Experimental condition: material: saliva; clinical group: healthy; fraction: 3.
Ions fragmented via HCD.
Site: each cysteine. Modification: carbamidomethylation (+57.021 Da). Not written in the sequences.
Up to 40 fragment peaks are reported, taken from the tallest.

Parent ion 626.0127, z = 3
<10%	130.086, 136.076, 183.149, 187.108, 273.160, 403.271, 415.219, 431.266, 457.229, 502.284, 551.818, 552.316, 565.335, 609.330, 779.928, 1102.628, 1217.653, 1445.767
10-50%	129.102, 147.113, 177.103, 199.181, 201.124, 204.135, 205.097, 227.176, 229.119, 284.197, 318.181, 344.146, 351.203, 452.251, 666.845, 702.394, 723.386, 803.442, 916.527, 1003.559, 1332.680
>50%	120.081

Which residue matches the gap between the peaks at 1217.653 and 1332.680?
Observed difference: 115.027. Matching residue: aspartate (D). Residue mass: 115.027.

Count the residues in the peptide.
Peptide length = 17 residues.

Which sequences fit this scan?
FGLILDDVSLTHLTFGK, very high, 99%

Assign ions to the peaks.
120.081 (imm F), 318.181 (b3), 205.097 (b2), 1003.559 (y9), 199.181 (internal-LI-CO), 344.146 (internal-LDD), 723.386 (y13++), 803.442 (y7), 227.176 (internal-LI), 201.124 (internal-SL), 452.251 (y4), 204.135 (y2), 666.845 (y12++), 702.394 (y6), 1332.680 (y12), 916.527 (y8), 284.197 (internal-GLI), 351.203 (y3), 177.103 (a2), 147.113 (y1), 129.102 (y1-H2O), 229.119 (internal-LD), 1217.653 (y11), 403.271 (a4), 415.219 (internal-DVSL), 187.108 (y2-NH3), 565.335 (y5), 1102.628 (y10), 431.266 (b4), 502.284 (y9++), 609.330 (y11++), 552.316 (y10++ M+1), 130.086 (y1-NH3), 779.928 (y14++), 551.818 (y10++), 457.229 (internal-ILDD), 1445.767 (y13)